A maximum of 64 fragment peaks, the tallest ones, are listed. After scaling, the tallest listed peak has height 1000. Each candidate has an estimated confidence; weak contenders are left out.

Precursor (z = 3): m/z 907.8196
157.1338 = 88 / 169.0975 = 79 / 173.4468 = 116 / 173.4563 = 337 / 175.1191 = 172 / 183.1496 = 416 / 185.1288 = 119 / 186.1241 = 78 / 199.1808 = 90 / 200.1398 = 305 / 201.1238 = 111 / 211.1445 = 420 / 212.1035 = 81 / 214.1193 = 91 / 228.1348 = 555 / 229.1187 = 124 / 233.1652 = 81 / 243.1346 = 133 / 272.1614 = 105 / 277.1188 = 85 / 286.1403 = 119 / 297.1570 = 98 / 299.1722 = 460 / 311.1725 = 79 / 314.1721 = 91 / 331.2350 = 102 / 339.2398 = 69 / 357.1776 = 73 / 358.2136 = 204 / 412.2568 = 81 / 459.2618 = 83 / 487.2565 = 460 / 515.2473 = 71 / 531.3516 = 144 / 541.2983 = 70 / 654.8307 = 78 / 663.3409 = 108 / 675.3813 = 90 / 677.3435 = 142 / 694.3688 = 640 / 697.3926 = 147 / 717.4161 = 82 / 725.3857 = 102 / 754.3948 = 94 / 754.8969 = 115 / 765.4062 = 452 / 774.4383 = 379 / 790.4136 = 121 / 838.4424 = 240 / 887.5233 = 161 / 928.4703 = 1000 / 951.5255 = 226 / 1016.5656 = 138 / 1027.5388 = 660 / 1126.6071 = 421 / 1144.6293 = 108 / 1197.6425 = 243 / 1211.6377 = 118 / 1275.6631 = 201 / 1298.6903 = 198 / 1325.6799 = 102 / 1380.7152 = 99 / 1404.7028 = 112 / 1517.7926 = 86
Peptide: PLFEPLKDNGVNVTAVVYAPAFGFR
Est. probability: 90%
PTMs: none | Chemical formula: C129H193N31O34 | Explained intensity: 52% | Observed mass: 2720.437 Da
Labelled peaks:
157.1338 = 88 = ? / 169.0975 = 79 = internal-AP / 173.4468 = 116 = ? / 173.4563 = 337 = ? / 175.1191 = 172 = y1 / 183.1496 = 416 = a2 / 185.1288 = 119 = ? / 186.1241 = 78 = internal-VN-CO / 199.1808 = 90 = ? / 200.1398 = 305 = ? / 201.1238 = 111 = internal-VT / 211.1445 = 420 = b2 / 212.1035 = 81 = ? / 214.1193 = 91 = internal-VN / 228.1348 = 555 = ? / 229.1187 = 124 = ? / 233.1652 = 81 = ? / 243.1346 = 133 = ? / 272.1614 = 105 = internal-VTA / 277.1188 = 85 = internal-FE / 286.1403 = 119 = ? / 297.1570 = 98 = ? / 299.1722 = 460 = ? / 311.1725 = 79 = ? / 314.1721 = 91 = ? / 331.2350 = 102 = ? / 339.2398 = 69 = internal-PLK / 357.1776 = 73 = ? / 358.2136 = 204 = b3 / 412.2568 = 81 = ? / 459.2618 = 83 = a4 / 487.2565 = 460 = b4 / 515.2473 = 71 = ? / 531.3516 = 144 = ? / 541.2983 = 70 = ? / 654.8307 = 78 = ? / 663.3409 = 108 = ? / 675.3813 = 90 = ? / 677.3435 = 142 = y6-NH3 / 694.3688 = 640 = y6 / 697.3926 = 147 = b6 / 717.4161 = 82 = ? / 725.3857 = 102 = ? / 754.3948 = 94 = b14-NH3^2 / 754.8969 = 115 = b14-NH3^2+i / 765.4062 = 452 = y7 / 774.4383 = 379 = ? / 790.4136 = 121 = ? / 838.4424 = 240 = ? / 887.5233 = 161 = ? / 928.4703 = 1000 = y8 / 951.5255 = 226 = ? / 1016.5656 = 138 = ? / 1027.5388 = 660 = y9 / 1126.6071 = 421 = y10 / 1144.6293 = 108 = ? / 1197.6425 = 243 = y11 / 1211.6377 = 118 = ? / 1275.6631 = 201 = ? / 1298.6903 = 198 = y12 / 1325.6799 = 102 = ? / 1380.7152 = 99 = ? / 1404.7028 = 112 = ? / 1517.7926 = 86 = ?

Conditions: Sample species: Fusobacterium nucleatum subsp. nucleatum ATCC 23726. The sample: strain: ATCC 23726; material: cells; genome: NZ_CP028109.1. Cleaved with trypsin. Spectra were acquired by HCD fragmentation; the instrument was Orbitrap Fusion.